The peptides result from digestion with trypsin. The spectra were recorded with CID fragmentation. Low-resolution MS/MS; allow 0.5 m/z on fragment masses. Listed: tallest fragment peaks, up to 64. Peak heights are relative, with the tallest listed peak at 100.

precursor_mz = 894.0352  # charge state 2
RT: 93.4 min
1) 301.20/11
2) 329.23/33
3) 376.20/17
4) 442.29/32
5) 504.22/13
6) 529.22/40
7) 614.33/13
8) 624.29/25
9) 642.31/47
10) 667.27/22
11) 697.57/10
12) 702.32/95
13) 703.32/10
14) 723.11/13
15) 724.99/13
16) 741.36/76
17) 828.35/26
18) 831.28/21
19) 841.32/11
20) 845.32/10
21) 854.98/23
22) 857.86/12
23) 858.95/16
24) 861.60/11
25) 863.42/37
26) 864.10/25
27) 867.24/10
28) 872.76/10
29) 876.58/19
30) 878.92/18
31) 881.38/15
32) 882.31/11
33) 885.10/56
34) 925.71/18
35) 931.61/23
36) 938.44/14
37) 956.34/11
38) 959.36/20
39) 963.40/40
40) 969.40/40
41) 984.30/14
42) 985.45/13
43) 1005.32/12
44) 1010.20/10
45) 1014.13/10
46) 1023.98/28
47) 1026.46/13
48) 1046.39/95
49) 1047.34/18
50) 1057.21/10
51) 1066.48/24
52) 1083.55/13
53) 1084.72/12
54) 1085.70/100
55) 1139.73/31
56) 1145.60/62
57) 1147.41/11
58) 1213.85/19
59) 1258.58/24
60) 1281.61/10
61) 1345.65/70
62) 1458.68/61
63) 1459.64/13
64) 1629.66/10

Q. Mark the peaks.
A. y6 = 702.32; y7 +E = 831.28; y8 +Q = 959.36; y9 +S = 1046.39; y10 +V = 1145.60; y11 +L = 1258.58; y12 +S = 1345.65; y13 +I = 1458.68; b1 +(+229.16)-V = 329.23; b2 +I = 442.29; b3 +S = 529.22; b4 +L = 642.31; b5 +V = 741.36; b6 +S = 828.35; b7 +Q = 956.34; b8 +E = 1085.70; b10 +PV = 1281.61; b4-H2O = 624.29; b7-H2O = 938.44; a1 = 301.20; a4 = 614.33; prec-H2O^2 = 885.10; y6 M+1 = 703.32; y9 M+1 = 1047.34; y13 M+1 = 1459.64

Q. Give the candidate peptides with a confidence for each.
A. {"(+229.16)-VISLVSQEPVLFAR": 0.99}

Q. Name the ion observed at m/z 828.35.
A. That peak, m/z 828.35, is b6: the first 6 residues (VISLVS), charge 1+.

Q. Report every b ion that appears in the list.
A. b1, b2, b3, b4, b5, b6, b7, b8 and b10.

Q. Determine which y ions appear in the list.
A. y6, y7, y8, y9, y10, y11, y12 and y13.

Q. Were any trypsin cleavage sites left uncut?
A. None present.